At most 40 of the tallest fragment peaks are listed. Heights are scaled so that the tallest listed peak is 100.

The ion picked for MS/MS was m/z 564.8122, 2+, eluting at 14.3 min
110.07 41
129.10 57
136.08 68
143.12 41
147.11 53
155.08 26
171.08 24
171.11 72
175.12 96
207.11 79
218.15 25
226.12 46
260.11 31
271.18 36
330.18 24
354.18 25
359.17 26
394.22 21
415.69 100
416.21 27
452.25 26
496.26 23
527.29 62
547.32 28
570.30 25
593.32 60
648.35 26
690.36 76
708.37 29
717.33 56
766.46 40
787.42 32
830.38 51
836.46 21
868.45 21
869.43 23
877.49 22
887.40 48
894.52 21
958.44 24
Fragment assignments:
| m/z | ion |
|---|---|
| 147.11 | y1 +K |
| 766.46 | y7 |
| 894.52 | y8 +Q |
| 869.43 | b8 |
| 129.10 | y1-H2O |
| 877.49 | y8-NH3 |
| 207.11 | a2 |
| 110.07 | immonium H |
| 136.08 | immonium Y |
Sequence: AYQAAHNLIK
Confidence in the match: 0.90
Runners-up: -
Modified residues: none | Chemical formula: C51H81N15O14 | Calculated monoisotopic mass: 1127.6087 Da | Mass error: +1.0 ppm | Share of listed intensity explained: 25% | Protein: Cytosolic beta-glucosidase (GBA3, A0A3Q1M378) | Location: 190-199 | Organism: Bos taurus | Residues whose order the peaks leave open: A1-Y2, A4-L8

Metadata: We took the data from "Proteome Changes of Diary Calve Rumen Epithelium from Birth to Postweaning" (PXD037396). Derived from Bos taurus. Recorded for this sample: strain: Holstein; material: rumen epithelium. The proteins had been digested by trypsin. Precursors were fragmented using HCD; instrument: Q Exactive HF.